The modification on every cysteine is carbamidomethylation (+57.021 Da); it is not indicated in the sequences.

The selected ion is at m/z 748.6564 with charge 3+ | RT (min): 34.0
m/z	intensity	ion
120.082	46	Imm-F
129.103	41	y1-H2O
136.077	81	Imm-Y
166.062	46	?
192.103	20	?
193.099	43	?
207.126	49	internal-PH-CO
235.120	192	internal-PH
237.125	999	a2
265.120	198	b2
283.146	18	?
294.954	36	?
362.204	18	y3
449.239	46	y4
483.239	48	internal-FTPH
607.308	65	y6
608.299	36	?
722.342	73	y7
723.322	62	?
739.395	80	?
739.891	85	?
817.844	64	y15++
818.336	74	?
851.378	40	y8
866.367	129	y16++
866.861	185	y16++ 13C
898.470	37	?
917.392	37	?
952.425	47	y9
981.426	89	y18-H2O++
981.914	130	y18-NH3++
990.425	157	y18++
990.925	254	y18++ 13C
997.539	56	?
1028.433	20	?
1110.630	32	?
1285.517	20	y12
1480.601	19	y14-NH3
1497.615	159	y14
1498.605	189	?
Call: TYFTPHPDSMDTEDSASSQK
Confidence: 0.99
PTMs: none | Monoisotopic mass: 2242.9325 Da | Matched intensity: 78% | Bonds covered: 11 of 19 | Neutral mass: 2242.947 Da

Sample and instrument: The origin of the sample is Homo sapiens. For these spectra the fragmentation method was HCD.